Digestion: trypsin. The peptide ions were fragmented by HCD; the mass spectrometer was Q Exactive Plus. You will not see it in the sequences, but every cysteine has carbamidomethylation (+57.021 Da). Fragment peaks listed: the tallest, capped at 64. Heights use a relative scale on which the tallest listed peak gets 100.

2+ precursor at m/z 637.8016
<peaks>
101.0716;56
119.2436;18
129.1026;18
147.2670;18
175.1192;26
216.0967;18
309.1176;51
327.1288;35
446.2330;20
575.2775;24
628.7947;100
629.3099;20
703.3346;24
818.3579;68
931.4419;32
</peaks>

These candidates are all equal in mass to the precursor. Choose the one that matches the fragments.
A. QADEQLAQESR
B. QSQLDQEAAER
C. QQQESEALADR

B, sequence QSQLDQEAAER. b and y ions that find a matching peak: 1 for A, 7 for B and 1 for C.

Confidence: confident, 99%
Explained peaks: precursor-H2O(2+) 628.7947, y7 818.3579, a1 101.0716, b3-NH3 327.1288, y8 931.4419, y1 175.1192, y5 575.2775, y6 703.3346, y4 446.2330, b2 216.0967